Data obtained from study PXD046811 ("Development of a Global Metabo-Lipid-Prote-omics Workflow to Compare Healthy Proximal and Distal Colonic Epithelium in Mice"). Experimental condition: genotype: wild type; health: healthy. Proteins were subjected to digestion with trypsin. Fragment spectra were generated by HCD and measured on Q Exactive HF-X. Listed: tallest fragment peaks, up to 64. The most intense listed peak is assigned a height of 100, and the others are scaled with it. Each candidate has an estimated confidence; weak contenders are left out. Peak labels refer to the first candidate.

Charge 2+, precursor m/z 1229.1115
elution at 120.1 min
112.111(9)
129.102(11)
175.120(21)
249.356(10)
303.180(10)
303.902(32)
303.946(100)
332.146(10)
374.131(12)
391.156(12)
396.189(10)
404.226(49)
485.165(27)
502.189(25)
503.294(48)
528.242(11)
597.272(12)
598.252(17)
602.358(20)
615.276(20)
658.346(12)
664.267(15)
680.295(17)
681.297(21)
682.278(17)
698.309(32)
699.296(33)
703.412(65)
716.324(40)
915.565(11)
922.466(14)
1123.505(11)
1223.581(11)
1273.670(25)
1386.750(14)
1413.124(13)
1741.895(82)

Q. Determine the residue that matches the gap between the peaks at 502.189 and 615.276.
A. Measured gap 113.087 versus residue mass 113.084: a match to leucine or isoleucine (L/I).

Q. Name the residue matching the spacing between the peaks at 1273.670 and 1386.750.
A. Gap: 113.080 | Match: leucine or isoleucine (L/I) | Residue mass: 113.084

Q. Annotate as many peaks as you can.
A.
m/z 175.120: y1 +R
m/z 303.180: y2 +Q
m/z 404.226: y3 +T
m/z 503.294: y4 +V
m/z 602.358: y5 +V
m/z 703.412: y6 +T
m/z 915.565: y8 +LV
m/z 1273.670: y11 +END
m/z 1386.750: y12 +I
m/z 1741.895: y15 +PEE
m/z 374.131: b4
m/z 502.189: b5 +Q
m/z 615.276: b6 +L
m/z 716.324: b7 +T
m/z 485.165: b5-NH3
m/z 597.272: b6-H2O
m/z 598.252: b6-NH3
m/z 698.309: b7-H2O
m/z 699.296: b7-NH3

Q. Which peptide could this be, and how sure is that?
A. SDGNQLTPEEIENDLVTVVTQR, 0.99

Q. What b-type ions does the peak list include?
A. b4, b5, b6 and b7.